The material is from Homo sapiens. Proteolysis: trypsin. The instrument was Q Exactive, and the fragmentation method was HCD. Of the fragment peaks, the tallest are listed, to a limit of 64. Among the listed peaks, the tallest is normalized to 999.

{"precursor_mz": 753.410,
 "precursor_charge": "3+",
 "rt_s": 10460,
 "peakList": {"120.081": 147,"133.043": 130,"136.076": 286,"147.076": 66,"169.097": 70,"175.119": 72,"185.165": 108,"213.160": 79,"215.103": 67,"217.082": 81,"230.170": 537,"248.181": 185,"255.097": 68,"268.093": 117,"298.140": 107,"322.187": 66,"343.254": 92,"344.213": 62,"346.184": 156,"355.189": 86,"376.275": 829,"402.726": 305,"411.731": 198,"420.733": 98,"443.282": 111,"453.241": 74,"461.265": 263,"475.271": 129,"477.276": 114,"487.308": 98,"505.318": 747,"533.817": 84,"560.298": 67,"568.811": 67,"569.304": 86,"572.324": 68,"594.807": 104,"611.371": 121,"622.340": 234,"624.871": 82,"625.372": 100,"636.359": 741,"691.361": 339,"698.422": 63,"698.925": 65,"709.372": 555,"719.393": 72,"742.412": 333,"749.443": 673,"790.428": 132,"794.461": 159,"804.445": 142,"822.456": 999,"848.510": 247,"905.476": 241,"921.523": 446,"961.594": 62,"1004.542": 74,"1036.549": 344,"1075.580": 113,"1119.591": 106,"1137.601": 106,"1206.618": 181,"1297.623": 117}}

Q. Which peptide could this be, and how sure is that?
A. [+229.1629]-SGTFSLVDTC[+57.0215]LVLMEK[+229.1629]
Estimated probability: 99%

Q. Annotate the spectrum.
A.
- 120.081: imm. F
- 133.043: imm. C(cam)
- 185.165: internal-LV-CO
- 213.160: internal-LV
- 215.103: internal-VD
- 217.082: internal-DT
- 230.170: whole tag
- 376.275: y1
- 475.271: b3
- 487.308: y2-H2O
- 505.318: y2
- 622.340: b4
- 636.359: y3
- 691.361: b5-H2O
- 709.372: b5
- 749.443: y4
- 794.461: a6
- 804.445: b6-H2O
- 822.456: b6
- 848.510: y5
- 921.523: b7
- 961.594: y6
- 1036.549: b8
- 1119.591: b9-H2O
- 1137.601: b9
- 1297.623: b10

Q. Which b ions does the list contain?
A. b3, b4, b5, b6, b7, b8, b9 and b10.

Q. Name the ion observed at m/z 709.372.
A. At m/z 709.372: b5, corresponding to the first 5 residues (SGTFS), charge 1+.

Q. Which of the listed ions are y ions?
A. y1, y2, y3, y4, y5 and y6.